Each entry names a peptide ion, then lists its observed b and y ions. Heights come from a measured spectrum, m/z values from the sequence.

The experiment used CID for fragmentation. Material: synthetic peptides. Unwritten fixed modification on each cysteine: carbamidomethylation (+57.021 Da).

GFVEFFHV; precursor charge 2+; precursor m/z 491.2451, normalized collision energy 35
<pre>
678.32   100 [y5]
777.39   90 [y6]
389.20   64 [y6++]
205.10   45 [b2]
549.28   45 [y4]
304.17   43 [b3]
433.21   31 [b4]
402.21   28 [y3]
580.28   21 [b5]
432.71   13 [b7++]
255.15   12 [y2]
727.34   11 [b6]
864.40   10 [b7]
462.73   4 [y7++]
</pre>

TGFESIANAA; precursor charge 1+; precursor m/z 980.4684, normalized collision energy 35
<pre>
891.42   100 [b9]
706.34   13 [b7]
820.38   11 [b8]
635.30   9 [b6]
675.33   4 [y7]
435.19   3 [b4]
522.22   3 [b5]
822.40   3 [y8]
459.26   2 [y5]
546.29   2 [y6]
</pre>

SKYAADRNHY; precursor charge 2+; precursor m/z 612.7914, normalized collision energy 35
<pre>
522.25   100 [b9++]
589.28   54 [y4]
1009.45   29 [y8]
846.39   24 [y7]
505.23   22 [y8++]
775.35   17 [y6]
636.30   13 [b6]
379.20   11 [b3]
216.13   6 [b2]
704.31   6 [y5]
450.23   5 [b4]
906.44   5 [b8]
319.14   4 [y2]
521.27   4 [b5]
433.18   3 [y3]
569.28   2 [y9++]
1043.50   2 [b9]
423.70   1 [y7++]
</pre>

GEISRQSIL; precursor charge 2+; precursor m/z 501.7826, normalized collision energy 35
<pre>
436.24   100 [b8++]
460.28   25 [y4]
871.46   25 [b8]
408.75   17 [y7++]
758.38   17 [b7]
703.41   12 [y6]
245.19   8 [y2]
300.16   4 [b3]
379.69   4 [b7++]
387.19   4 [b4]
473.27   4 [y8++]
671.35   4 [b6]
</pre>

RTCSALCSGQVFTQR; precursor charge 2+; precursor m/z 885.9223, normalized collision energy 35
<pre>
1220.55   100 [b11]
849.37   80 [b7]
1367.62   67 [b12]
1596.73   67 [b14]
1614.74   67 [y14]
1121.48   60 [b10]
778.42   53 [y6]
1082.50   53 [y9]
689.34   47 [b6]
757.35   47 [y13++]
835.44   40 [y7]
551.29   33 [y4]
610.78   33 [b11++]
922.47   33 [y8]
936.40   33 [b8]
1513.69   33 [y13]
650.36   27 [y5]
807.87   27 [y14++]
1195.59   27 [y10]
1266.63   27 [y11]
1353.66   27 [y12]
404.23   20 [y3]
576.26   20 [b5]
684.31   20 [b12++]
993.42   20 [b9]
1468.67   20 [b13]
505.22   13 [b4]
598.30   13 [y10++]
633.82   13 [y11++]
798.87   13 [b14++]
497.22   7 [b9++]
561.24   7 [b10++]
</pre>